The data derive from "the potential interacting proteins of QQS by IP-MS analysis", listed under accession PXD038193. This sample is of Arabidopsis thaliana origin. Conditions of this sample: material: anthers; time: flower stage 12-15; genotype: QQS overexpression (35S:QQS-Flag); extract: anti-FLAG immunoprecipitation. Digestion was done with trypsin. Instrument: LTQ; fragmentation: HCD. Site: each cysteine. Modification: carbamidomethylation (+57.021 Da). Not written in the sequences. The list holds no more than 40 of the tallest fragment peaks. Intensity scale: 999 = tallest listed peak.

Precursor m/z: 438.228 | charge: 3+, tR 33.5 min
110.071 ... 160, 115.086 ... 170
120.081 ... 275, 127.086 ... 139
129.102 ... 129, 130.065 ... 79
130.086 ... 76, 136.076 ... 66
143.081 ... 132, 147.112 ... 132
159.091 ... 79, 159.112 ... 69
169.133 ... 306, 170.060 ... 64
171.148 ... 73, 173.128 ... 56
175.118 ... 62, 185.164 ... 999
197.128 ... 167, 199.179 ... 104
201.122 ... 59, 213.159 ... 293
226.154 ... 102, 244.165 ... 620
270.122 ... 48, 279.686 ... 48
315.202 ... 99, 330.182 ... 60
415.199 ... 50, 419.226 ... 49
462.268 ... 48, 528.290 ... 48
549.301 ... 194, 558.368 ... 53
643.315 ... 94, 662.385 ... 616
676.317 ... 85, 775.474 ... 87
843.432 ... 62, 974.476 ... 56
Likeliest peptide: AAPVMSIDFHPK (confidence 0.99)
Mods: none
Explained intensity: 34%
Bond coverage: 7 of 11
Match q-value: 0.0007
Precursor neutral mass: 1311.662 Da
Annotation: {"110.071": "immonium H", "115.086": "a2", "120.081": "immonium F", "129.102": "y1-H2O", "130.086": "y1-NH3", "143.081": "b2", "147.112": "y1", "226.154": "y2-H2O", "244.165": "y2", "415.199": "PVMS internal", "528.290": "y4", "643.315": "y5", "843.432": "y7", "974.476": "y8"}